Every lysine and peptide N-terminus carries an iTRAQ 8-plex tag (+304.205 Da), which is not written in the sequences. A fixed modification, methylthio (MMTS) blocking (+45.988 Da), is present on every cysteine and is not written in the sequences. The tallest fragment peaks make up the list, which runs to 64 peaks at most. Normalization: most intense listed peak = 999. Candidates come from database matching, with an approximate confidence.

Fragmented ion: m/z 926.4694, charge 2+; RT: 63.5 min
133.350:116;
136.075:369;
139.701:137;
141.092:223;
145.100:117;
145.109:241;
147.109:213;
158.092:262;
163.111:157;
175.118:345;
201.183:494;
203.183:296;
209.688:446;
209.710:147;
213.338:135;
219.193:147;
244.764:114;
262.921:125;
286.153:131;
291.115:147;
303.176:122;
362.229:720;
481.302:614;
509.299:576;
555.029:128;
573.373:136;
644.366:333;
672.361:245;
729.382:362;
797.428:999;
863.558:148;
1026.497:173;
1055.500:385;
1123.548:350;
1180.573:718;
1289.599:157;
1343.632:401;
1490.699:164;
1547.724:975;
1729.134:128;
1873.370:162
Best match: GFYGPGGDYALFAGR - 0.99
Elemental formula: C80[13C]7H122N21[15N]O23
Mass error: -0.9 ppm
Cleavages seen: 9 of 14
Species: Triticum aestivum
Precursor neutral mass: 1850.924 Da
Order not shown by the fragments: G6-D8, Y9-A10, L11-F12, A13-G14
Annotation:
136.075,immonium Y
158.092,y1-NH3
175.118,y1
286.153,y3-NH3
303.176,y3
362.229,b1
481.302,a2
509.299,b2
644.366,a3
672.361,b3
729.382,b4
797.428,y7
1026.497,y10
1055.500,b8
1123.548,y11
1180.573,y12
1289.599,b10
1343.632,y13
1490.699,y14

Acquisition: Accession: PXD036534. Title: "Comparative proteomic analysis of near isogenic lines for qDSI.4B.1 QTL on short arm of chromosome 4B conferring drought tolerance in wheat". Organism(s): Triticum aestivum. The digest was prepared with trypsin. MS instrument: Q Exactive HF.